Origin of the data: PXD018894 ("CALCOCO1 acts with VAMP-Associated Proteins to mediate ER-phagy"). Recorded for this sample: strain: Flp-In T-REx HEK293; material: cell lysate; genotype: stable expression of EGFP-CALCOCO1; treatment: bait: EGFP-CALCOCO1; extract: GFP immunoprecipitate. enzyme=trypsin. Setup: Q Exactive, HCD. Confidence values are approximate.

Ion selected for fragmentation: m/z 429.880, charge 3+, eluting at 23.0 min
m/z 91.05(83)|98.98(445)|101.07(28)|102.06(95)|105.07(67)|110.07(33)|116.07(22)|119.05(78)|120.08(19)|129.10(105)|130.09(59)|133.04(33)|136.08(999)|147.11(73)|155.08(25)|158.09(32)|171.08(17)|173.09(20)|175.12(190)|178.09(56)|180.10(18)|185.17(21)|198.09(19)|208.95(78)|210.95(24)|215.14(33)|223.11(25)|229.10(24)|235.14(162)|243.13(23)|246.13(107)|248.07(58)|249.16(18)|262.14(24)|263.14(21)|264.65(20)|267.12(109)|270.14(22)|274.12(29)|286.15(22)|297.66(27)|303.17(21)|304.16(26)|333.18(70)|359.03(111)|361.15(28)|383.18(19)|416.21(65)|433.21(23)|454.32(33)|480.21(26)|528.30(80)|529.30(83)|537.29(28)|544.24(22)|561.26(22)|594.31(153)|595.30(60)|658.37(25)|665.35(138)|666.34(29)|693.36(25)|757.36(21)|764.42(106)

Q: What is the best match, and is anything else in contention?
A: YSC[Carbamidomethyl]LVAGPHQR
Confidence: almost certain
Alternatives: none found

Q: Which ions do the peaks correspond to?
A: 136.08 (Y immonium), 175.12 (y1), 594.31 (y5), 665.35 (y6), 246.13 (internal C[Carbamidomethyl]L-CO), 764.42 (y7), 333.18 (y6^2+), 248.07 (internal SC[Carbamidomethyl]), 110.07 (H immonium), 133.04 (C(cam) immonium), 158.09 (y1-NH3), 274.12 (internal C[Carbamidomethyl]L), 361.15 (internal SC[Carbamidomethyl]L), 537.29 (y4), 101.07 (Q immonium), 297.66 (y5^2+), 223.11 (a2), 155.08 (internal GP), 286.15 (y2-NH3), 303.17 (y2)

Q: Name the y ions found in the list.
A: y1, y2, y4, y5, y6 and y7.